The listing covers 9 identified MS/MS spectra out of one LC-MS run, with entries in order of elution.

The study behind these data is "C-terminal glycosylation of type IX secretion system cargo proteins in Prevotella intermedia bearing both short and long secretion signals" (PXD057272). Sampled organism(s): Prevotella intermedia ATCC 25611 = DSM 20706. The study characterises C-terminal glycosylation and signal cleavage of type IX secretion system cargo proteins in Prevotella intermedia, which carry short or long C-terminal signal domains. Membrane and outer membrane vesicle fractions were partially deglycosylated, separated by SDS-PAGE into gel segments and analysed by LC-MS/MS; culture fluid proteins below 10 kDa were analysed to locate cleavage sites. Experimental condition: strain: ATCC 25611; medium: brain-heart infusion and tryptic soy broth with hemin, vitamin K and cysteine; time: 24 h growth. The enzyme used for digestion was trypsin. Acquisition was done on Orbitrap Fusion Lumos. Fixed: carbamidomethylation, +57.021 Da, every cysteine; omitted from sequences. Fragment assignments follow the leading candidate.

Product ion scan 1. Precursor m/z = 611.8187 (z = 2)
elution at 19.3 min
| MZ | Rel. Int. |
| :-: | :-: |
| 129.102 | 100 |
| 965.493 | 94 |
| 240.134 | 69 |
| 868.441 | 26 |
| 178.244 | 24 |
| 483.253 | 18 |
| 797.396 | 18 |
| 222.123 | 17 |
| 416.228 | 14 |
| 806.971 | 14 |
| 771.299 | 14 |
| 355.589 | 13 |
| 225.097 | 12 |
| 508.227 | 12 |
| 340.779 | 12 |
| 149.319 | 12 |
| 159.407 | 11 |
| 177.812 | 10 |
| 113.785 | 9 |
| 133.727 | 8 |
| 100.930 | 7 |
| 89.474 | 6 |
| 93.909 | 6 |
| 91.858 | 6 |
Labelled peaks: 797.396 is y7, 868.441 is y8 +A, 965.493 is y9 +P, 483.253 is b5, 129.102 is y1-H2O, 240.134 is b2-H2O
Candidate peptides: {"EKPAGTETVYK": "high, 90%"}
Precursor error: -1.0 ppm; Bonds covered: 4 of 10; Measured neutral mass: 1221.623 Da; Order not fixed by the main ion series: E1-K2, T6-K11

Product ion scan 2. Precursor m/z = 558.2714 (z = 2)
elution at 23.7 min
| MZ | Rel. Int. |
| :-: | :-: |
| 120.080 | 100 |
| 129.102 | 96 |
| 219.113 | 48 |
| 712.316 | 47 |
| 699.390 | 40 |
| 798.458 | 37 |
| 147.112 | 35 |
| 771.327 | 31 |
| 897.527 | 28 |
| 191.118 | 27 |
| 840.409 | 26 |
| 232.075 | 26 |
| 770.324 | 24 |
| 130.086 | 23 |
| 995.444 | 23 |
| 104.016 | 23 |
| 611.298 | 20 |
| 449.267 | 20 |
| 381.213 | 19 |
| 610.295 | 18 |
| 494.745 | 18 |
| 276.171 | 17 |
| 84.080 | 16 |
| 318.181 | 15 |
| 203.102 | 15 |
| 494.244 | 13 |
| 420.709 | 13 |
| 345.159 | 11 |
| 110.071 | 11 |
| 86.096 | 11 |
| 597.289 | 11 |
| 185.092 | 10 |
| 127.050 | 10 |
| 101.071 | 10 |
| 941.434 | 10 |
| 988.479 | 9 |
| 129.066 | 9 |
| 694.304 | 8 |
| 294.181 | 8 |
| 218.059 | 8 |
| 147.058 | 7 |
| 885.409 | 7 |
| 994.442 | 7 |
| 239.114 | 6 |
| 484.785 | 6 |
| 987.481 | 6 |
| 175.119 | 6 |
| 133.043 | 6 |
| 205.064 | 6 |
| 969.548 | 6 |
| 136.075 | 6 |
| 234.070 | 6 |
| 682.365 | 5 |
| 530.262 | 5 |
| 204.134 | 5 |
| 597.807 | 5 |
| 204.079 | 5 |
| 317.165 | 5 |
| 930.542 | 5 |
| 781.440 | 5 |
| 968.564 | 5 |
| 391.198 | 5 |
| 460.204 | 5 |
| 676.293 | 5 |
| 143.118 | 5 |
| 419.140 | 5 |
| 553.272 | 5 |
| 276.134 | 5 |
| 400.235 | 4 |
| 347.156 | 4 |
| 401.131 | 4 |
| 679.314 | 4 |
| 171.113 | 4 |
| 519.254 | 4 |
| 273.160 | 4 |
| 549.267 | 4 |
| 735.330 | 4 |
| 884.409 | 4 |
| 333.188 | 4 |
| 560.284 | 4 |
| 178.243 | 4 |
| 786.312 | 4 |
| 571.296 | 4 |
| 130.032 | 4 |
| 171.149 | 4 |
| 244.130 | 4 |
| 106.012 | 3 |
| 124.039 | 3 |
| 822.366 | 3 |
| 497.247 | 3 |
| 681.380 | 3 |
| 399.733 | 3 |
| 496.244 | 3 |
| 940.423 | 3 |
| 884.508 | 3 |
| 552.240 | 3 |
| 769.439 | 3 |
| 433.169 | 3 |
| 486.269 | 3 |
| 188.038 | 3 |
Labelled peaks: 147.112 is y1 +K, 294.181 is y2 +F, 381.213 is y3 +S, 496.244 is y4 +D, 597.289 is y5 +T, 712.316 is y6 +D, 840.409 is y7 +K, 420.709 is y7²⁺, 987.481 is y8 +F, 494.244 is y8²⁺, 129.066 is b2 +GA, 276.134 is b3 +F, 519.254 is b5 +KD, 735.330 is b7 +TD, 822.366 is b8 +S, 129.102 is y1-H2O, 130.086 is y1-NH3, 276.171 is y2-H2O, 694.304 is y6-H2O, 101.071 is a2, 549.267 is prec-H2O²⁺, 391.198 is internal-FKD, 419.140 is internal-DTDS, 460.204 is internal-KDTD, 84.080 is immonium K-NH3, 120.080 is immonium F
Candidate peptides: {"GAFKDTDSFK": "very high, 99%"}
Precursor error: -1.1 ppm; Bonds covered: 8 of 9; Measured neutral mass: 1114.528 Da; Order not fixed by the main ion series: G1-A2
Probable second peptide in the scan: FAVVGRPNAGK, charge 2, m/z 558.32; its peaks: 204.134 is y2, 219.113 is b2, 318.181 is b3, 486.269 is y5, 699.390 is y7, 798.458 is y8, 897.527 is y9, 968.564 is y10

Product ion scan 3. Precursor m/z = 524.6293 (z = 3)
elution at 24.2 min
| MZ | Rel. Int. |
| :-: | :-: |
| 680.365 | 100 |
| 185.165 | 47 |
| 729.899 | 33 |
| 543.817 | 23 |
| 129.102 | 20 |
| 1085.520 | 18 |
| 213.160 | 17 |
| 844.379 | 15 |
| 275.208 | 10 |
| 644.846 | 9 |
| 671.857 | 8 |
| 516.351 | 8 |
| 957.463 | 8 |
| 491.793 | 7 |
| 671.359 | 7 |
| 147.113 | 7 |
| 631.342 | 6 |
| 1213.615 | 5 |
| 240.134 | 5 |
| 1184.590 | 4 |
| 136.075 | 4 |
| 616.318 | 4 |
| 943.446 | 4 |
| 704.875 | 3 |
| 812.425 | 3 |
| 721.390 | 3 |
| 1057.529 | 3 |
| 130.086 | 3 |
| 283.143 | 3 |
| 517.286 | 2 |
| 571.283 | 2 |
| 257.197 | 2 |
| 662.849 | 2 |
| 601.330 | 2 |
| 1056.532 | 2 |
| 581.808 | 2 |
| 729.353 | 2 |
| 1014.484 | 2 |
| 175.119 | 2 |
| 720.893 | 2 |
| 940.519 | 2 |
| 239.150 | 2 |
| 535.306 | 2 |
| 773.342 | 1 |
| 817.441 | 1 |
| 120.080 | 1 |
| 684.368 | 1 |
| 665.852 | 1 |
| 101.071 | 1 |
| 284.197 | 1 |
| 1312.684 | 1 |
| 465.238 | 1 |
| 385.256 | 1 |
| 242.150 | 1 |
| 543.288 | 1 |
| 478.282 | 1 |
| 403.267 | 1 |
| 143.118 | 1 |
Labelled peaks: 147.113 is y1 +K, 275.208 is y2 +K, 403.267 is y3 +Q, 516.351 is y4 +L, 817.441 is y7 +GED, 543.817 is y9²⁺ +LR, 601.330 is y10²⁺ +D, 644.846 is y11²⁺ +S, 680.365 is y12²⁺ +A, 729.899 is y13²⁺ +V, 213.160 is b2 +IV, 284.197 is b3 +A, 1056.532 is b10, 129.102 is y1-H2O, 130.086 is y1-NH3, 257.197 is y2-H2O, 385.256 is y3-H2O, 535.306 is y9-NH3²⁺, 671.359 is y12-H2O²⁺, 671.857 is y12-NH3²⁺, 720.893 is y13-H2O²⁺, 721.390 is y13-NH3²⁺, 704.875 is b13-NH3²⁺, 185.165 is a2, 242.150 is internal-LQ, 101.071 is immonium Q
Candidate peptides: {"IVASDLRGEDLQKK": "very high, 99%"}
Precursor error: -1.1 ppm; Bonds covered: 10 of 13; Measured neutral mass: 1570.866 Da; Order not fixed by the main ion series: L6-R7, G8-D10

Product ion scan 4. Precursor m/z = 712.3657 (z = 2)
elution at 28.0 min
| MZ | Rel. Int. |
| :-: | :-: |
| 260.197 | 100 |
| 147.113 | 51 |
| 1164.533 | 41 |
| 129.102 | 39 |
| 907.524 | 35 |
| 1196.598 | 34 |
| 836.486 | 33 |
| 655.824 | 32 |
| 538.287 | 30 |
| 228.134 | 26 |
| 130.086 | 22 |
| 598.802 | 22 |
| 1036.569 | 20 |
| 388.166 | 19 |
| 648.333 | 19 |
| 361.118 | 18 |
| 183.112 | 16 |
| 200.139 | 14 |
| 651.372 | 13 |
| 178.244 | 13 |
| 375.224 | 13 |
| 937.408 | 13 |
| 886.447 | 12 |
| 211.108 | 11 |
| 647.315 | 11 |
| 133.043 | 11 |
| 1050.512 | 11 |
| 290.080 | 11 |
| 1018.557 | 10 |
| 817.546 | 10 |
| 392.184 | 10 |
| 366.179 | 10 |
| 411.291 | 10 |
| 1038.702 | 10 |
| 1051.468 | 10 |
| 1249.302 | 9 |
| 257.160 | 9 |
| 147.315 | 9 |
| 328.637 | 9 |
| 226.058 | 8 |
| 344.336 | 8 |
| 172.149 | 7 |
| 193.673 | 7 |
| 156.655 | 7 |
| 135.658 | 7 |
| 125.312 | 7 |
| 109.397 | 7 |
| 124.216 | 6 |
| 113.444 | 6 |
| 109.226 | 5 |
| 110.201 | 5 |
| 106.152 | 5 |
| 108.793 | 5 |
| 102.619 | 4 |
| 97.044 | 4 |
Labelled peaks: 147.113 is y1 +K, 260.197 is y2 +I, 375.224 is y3 +D, 538.287 is y4 +Y, 651.372 is y5 +I, 836.486 is y7 +GK, 907.524 is y8 +A, 1036.569 is y9 +E, 1196.598 is y10 +C, 598.802 is y10²⁺, 655.824 is y11²⁺ +N, 228.134 is b2 +LN, 388.166 is b3 +C, 886.447 is b8, 1164.533 is b10 +YD, 129.102 is y1-H2O, 130.086 is y1-NH3, 1018.557 is y9-H2O, 647.315 is y11-NH3²⁺, 211.108 is b2-NH3, 200.139 is a2, 257.160 is internal-AGK, 290.080 is internal-CE, 361.118 is internal-CEA, 392.184 is internal-IYD, 133.043 is immonium C(cam)
Candidate peptides: {"LNCEAGKIYDIK": "very high, 99%"}
Precursor error: -0.6 ppm; Bonds covered: 10 of 11; Measured neutral mass: 1422.717 Da; Order not fixed by the main ion series: G6-K7

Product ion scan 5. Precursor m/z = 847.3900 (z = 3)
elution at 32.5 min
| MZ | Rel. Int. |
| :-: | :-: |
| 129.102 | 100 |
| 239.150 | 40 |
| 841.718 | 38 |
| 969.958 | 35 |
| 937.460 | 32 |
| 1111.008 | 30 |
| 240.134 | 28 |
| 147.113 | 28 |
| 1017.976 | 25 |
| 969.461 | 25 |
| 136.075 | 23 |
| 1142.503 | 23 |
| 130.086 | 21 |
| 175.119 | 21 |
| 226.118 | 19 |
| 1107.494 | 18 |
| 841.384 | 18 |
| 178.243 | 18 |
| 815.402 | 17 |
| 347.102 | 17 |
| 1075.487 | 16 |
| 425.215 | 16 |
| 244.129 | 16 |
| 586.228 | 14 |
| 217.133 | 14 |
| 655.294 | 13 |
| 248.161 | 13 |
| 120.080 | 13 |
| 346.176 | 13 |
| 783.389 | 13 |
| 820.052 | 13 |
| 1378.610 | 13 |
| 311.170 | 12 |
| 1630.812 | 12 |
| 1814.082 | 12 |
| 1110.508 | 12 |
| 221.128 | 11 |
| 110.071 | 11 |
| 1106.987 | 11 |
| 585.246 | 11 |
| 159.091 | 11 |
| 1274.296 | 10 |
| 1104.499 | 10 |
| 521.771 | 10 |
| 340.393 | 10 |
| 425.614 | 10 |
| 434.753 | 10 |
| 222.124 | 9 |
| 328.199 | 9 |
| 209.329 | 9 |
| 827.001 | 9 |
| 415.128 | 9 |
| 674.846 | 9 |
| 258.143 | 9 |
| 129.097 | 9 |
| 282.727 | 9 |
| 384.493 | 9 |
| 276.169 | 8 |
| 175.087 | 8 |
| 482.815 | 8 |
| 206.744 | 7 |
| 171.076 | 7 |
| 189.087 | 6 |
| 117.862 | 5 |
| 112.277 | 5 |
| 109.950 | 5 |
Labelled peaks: 147.113 is y1 +K, 248.161 is y2 +T, 521.771 is y9²⁺, 969.461 is y18²⁺, 1106.987 is y20²⁺ +DC, 1142.503 is y21²⁺ +A, 328.199 is b3 +QKA, 129.102 is y1-H2O, 130.086 is y1-NH3, 937.460 is y18-CH4SO²⁺, 1110.508 is y21-CH4SO²⁺, 239.150 is b2-H2O, 240.134 is b2-NH3, 120.080 is b2-H2O²⁺, 311.170 is b3-NH3, 425.215 is b4-H2O, 585.246 is b5-H2O, 586.228 is b5-NH3, 841.384 is prec-H2O³⁺, 841.718 is prec-NH3³⁺, 346.176 is internal-PFT, 347.102 is internal-ADC, 136.075 is immonium Y, 969.958 is y18²⁺ 13C, 1107.494 is y20²⁺ 13C, 1111.008 is y21-CH4SO²⁺ 13C
Candidate peptides: {"QKADCPFTSAGGYDGRFM(ox)LSSTK": "high, 90%"}
Precursor error: +0.4 ppm; Bonds covered: 6 of 22; Measured neutral mass: 2539.148 Da; Order not fixed by the main ion series: Q1-K2, D4-C5, P6-D14, G15-S21

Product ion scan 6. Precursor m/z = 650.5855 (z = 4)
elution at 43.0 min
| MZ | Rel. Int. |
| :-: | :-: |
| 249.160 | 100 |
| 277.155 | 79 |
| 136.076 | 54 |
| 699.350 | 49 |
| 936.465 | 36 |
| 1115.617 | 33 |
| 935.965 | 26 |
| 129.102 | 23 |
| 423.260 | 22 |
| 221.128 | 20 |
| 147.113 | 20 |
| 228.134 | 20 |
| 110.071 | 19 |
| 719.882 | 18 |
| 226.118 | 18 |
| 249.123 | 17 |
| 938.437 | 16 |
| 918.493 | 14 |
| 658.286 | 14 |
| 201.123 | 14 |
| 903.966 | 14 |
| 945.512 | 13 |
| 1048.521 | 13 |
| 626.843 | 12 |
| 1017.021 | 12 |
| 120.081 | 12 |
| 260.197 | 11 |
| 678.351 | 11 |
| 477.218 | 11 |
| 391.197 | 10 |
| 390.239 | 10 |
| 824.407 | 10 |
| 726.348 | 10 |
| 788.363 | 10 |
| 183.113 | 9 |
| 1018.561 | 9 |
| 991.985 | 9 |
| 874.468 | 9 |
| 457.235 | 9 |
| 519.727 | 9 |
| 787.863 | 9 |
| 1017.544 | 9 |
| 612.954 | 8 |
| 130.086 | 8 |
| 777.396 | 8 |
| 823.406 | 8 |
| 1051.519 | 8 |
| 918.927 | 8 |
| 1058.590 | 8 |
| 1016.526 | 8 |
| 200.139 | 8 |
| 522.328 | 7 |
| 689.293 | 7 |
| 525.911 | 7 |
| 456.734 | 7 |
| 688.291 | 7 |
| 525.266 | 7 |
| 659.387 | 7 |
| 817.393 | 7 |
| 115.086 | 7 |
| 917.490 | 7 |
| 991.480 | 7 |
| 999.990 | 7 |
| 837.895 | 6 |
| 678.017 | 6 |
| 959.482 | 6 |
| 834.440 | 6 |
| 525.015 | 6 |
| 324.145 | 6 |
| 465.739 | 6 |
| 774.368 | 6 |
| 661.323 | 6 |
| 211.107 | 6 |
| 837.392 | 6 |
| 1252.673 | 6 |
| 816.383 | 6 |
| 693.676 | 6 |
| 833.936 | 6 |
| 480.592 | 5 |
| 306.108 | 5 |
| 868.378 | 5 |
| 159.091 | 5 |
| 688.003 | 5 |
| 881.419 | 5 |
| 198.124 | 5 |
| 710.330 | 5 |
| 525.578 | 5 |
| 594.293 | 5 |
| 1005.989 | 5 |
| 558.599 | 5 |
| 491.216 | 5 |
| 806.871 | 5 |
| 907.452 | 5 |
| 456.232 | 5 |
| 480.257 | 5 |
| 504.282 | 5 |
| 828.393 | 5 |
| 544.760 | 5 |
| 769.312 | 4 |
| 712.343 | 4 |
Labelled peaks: 147.113 is y1 +K, 260.197 is y2 +L, 423.260 is y3 +Y, 522.328 is y4 +V, 659.387 is y5 +H, 945.512 is y8 +ASQ, 1058.590 is y9 +L, 1115.617 is y10 +G, 1252.673 is y11 +H, 626.843 is y11²⁺, 719.882 is y12²⁺ +W, 480.257 is y12³⁺, 777.396 is y13²⁺ +D, 833.936 is y14²⁺ +L, 907.452 is y15²⁺ +M(ox), 935.965 is y16²⁺ +G, 999.990 is y17²⁺ +Q, 1048.521 is y18²⁺ +P, 699.350 is y18³⁺, 277.155 is b2 +IY, 390.239 is b3 +L, 504.282 is b4 +N, 129.102 is y1-H2O, 130.086 is y1-NH3, 903.966 is y16-CH4SO²⁺, 991.480 is y17-NH3²⁺, 1016.526 is y18-CH4SO²⁺, 249.160 is a2, 198.124 is internal-PQ-CO, 200.139 is internal-LN-CO, 226.118 is internal-PQ, 228.134 is internal-LN, 324.145 is internal-WH, 391.197 is internal-YLN, 658.286 is internal-PQGM(ox)LD, 110.071 is immonium H, 136.076 is immonium Y, 159.091 is immonium W, 480.592 is y12³⁺ 13C, 834.440 is y14²⁺ 13C, 936.465 is y16²⁺ 13C, 991.985 is y17-NH3²⁺ 13C, 1017.021 is y18-CH4SO²⁺ 13C
Candidate peptides: {"IYLNPQGM(ox)LDWHGLASQHVYLK": "very high, 99%"}
Precursor error: +2.9 ppm; Bonds covered: 18 of 21; Measured neutral mass: 2598.313 Da; Order not fixed by the main ion series: I1-Y2, A15-Q17

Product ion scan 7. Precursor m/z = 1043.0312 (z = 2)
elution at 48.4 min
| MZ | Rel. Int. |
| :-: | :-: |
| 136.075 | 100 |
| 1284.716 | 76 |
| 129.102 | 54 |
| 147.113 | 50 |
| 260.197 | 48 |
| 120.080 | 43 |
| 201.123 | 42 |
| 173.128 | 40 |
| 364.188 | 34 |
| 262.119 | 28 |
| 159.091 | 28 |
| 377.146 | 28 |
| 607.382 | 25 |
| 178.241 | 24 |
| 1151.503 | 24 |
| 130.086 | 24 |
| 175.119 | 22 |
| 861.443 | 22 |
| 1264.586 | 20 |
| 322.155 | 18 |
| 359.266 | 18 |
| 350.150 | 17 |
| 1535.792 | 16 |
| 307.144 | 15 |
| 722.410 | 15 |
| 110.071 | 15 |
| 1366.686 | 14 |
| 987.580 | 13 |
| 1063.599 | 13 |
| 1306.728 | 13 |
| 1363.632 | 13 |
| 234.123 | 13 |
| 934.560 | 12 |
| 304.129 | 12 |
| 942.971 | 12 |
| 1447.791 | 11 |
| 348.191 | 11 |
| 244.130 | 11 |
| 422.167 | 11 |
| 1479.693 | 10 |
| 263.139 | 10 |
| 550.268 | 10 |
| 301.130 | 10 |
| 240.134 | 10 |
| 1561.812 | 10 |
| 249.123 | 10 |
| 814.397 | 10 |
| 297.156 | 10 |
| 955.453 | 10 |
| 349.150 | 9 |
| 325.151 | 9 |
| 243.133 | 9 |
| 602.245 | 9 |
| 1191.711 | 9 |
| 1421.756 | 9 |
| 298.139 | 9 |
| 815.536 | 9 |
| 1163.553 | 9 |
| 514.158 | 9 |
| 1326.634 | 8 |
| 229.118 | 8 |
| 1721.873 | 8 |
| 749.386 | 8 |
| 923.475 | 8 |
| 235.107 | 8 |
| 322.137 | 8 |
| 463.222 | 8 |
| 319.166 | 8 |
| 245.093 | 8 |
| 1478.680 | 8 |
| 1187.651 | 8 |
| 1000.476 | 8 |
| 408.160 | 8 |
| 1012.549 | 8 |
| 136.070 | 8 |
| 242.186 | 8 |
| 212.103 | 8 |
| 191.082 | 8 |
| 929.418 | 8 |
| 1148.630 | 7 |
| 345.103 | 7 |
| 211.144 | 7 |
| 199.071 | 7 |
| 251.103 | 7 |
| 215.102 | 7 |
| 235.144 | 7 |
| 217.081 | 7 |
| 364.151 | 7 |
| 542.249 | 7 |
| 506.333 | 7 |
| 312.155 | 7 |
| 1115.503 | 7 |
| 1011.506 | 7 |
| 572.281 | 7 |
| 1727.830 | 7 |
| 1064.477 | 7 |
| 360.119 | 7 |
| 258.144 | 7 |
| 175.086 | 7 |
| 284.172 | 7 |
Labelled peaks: 147.113 is y1 +K, 260.197 is y2 +I, 359.266 is y3 +V, 506.333 is y4 +F, 607.382 is y5 +T, 722.410 is y6 +D, 934.560 is y8 +IV, 1063.599 is y9 +E, 1191.711 is y10 +K, 1306.728 is y11 +D, 1421.756 is y12 +D, 1535.792 is y13 +N, 1721.873 is y14 +W, 861.443 is y14²⁺, 942.971 is y15²⁺ +Y, 201.123 is b2 +SL, 364.188 is b3 +Y, 550.268 is b4 +W, 1151.503 is b9, 1264.586 is b10 +I, 1478.680 is b12 +VD, 129.102 is y1-H2O, 130.086 is y1-NH3, 242.186 is y2-H2O, 173.128 is a2, 199.071 is internal-DT-H2O, 215.102 is internal-VD, 217.081 is internal-DT, 240.134 is internal-KE-H2O, 243.133 is internal-EI, 244.130 is internal-DK, 249.123 is internal-TF, 258.144 is internal-KE, 301.130 is internal-WN, 322.155 is internal-YW-CO, 345.103 is internal-NDD, 348.191 is internal-TFV, 350.150 is internal-YW, 364.151 is internal-DTF, 463.222 is internal-VDTF, 120.080 is immonium F, 136.075 is immonium Y, 159.091 is immonium W, 1479.693 is b12 13C
Candidate peptides: {"SLYWNDDKEIVDTFVIK": "very high, 99%"}
Precursor error: +0.6 ppm; Bonds covered: 15 of 16; Measured neutral mass: 2084.048 Da; Order not fixed by the main ion series: S1-L2

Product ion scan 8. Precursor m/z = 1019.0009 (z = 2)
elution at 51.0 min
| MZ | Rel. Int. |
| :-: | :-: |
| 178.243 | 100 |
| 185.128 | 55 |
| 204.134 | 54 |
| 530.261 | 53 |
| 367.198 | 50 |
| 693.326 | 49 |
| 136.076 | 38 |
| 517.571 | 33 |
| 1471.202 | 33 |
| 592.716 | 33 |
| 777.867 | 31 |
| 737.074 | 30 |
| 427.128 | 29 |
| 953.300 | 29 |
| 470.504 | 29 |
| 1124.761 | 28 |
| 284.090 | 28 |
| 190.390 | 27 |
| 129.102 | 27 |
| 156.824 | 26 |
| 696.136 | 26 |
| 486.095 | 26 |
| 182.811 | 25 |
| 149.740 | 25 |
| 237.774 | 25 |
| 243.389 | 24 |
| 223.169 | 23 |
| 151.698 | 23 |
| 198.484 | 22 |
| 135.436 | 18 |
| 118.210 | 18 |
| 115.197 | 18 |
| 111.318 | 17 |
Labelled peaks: 204.134 is y2 +GK, 367.198 is y3 +Y, 530.261 is y4 +Y, 693.326 is y5 +Y, 185.128 is b2 +AL, 129.102 is y1-H2O, 136.076 is immonium Y
Candidate peptides: {"ALIDNLNENSFLYYYGK": "high, 90%"}
Precursor error: -0.9 ppm; Bonds covered: 5 of 16; Measured neutral mass: 2035.987 Da; Order not fixed by the main ion series: A1-L2, I3-L12, G16-K17

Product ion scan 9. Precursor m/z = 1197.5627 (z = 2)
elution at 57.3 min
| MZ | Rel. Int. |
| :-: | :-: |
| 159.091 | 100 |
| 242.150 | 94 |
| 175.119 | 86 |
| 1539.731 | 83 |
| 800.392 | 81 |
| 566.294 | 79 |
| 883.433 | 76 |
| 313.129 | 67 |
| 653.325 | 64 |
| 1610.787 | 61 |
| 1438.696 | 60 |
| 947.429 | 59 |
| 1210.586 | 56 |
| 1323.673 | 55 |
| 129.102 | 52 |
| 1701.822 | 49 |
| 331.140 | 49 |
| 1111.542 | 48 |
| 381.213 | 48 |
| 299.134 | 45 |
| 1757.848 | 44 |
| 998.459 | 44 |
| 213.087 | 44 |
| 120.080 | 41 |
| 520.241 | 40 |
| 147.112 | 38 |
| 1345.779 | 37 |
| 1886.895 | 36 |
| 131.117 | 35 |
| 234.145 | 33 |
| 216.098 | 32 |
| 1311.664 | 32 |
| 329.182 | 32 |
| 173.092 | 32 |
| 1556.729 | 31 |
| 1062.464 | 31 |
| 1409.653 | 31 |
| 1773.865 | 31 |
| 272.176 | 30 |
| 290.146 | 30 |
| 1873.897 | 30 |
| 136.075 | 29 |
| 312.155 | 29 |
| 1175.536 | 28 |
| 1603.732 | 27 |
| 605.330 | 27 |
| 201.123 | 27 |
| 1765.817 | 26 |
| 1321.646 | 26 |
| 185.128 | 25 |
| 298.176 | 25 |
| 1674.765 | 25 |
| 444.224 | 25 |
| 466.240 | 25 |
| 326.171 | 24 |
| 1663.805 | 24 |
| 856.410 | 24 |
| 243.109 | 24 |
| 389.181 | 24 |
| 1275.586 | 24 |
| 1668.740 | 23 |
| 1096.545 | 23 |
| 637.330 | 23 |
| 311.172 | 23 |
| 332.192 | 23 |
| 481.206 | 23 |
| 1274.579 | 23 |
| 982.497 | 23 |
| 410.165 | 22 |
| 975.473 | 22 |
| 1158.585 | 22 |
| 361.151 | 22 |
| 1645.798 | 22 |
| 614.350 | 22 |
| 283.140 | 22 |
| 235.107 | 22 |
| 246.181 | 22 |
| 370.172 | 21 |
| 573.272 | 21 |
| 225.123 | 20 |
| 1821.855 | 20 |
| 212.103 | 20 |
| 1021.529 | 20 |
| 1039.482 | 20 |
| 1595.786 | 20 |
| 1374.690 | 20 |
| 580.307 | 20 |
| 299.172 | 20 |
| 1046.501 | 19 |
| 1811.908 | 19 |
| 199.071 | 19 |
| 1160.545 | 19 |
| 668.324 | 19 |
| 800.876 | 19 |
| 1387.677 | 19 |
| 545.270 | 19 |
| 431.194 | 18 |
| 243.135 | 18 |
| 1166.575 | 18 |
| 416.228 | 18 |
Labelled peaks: 175.119 is y1 +R, 290.146 is y2 +D, 566.294 is y4 +YI, 637.330 is y5 +A, 800.392 is y6 +Y, 947.429 is y7 +M(ox), 1046.501 is y8 +V, 1160.545 is y9 +N, 1274.579 is y10 +N, 1387.677 is y11 +I, 1603.732 is y13 +TD, 1674.765 is y14 +A, 1821.855 is y15 +F, 331.140 is b3 +GSW, 444.224 is b4 +I, 573.272 is b5 +E, 883.433 is y7-CH4SO, 982.497 is y8-CH4SO, 1096.545 is y9-CH4SO, 1210.586 is y10-CH4SO, 1323.673 is y11-CH4SO, 1438.696 is y12-CH4SO, 1610.787 is y14-CH4SO, 1757.848 is y15-CH4SO, 1886.895 is y16-CH4SO, 313.129 is b3-H2O, 416.228 is a4, 545.270 is a5, 120.080 is immonium F, 136.075 is immonium Y, 159.091 is immonium W, 1275.586 is y10 13C
Candidate peptides: {"GSWIEFATDINNVM(ox)YAYIDR": "high, 90%"}
Precursor error: +4.6 ppm; Bonds covered: 15 of 19; Taxon: Prevotella intermedia; Measured neutral mass: 2393.111 Da; Order not fixed by the main ion series: G1-W3, T8-D9, Y17-I18